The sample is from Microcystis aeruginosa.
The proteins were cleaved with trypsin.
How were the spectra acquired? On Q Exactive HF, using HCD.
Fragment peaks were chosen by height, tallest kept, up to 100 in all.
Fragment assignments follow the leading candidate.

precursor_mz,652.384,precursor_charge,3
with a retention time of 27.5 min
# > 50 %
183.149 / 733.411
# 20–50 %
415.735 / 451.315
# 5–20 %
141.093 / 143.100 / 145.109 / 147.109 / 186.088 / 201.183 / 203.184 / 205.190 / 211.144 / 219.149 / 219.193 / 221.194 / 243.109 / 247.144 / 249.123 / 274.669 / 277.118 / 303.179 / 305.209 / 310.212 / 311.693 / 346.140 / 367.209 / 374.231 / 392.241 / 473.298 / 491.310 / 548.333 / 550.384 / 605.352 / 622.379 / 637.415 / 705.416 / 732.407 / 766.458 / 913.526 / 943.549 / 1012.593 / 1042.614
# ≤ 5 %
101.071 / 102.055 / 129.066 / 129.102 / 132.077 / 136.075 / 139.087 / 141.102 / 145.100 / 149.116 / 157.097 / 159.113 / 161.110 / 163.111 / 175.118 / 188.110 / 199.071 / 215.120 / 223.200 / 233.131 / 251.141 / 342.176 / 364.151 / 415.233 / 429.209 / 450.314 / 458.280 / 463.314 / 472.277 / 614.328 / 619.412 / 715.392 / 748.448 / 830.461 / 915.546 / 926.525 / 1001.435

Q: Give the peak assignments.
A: y1 +K(itraq8) at 451.315; y2 +V at 550.384; y3 +S at 637.415; y4 +E at 766.458; y5 +F at 913.526; y6 +V at 1012.593; b1 +(itraq8)-S at 392.241; b2 +V at 491.310; b3 +G at 548.333; b4 +G at 605.352; b5 +Q at 733.411; b6 +P at 830.461; b7 +I at 943.549; b8 +V at 1042.614; y3-18 at 619.412; y4-18 at 748.448; b2-18 at 473.298; b5-18 at 715.392; b7-17 at 926.525; a2 at 463.314; a5 at 705.416; a7 at 915.546; internal VG-28 at 129.102; internal VG at 157.097; internal PI-28 at 183.149; internal GQ at 186.088; internal PI at 211.144; internal VF-28 at 219.149; internal GGQ at 243.109; internal VF at 247.144; internal FE-28 at 249.123; internal FE at 277.118; internal PIV at 310.212; internal VGGQ at 342.176; internal FES-18 at 346.140; internal FES at 364.151; immonium Q at 101.071; immonium E at 102.055; intact tag at 305.209

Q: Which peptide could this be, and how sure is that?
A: (itraq8)-SVGGQPIVFESVK(itraq8), firm

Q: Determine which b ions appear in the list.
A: b1, b2, b3, b4, b5, b6, b7 and b8.

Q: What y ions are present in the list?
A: y1, y2, y3, y4, y5 and y6.

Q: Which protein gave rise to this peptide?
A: Glutamate-1-semialdehyde 2,1-aminomutase (hemL, B0JPW6), residues 36 to 48.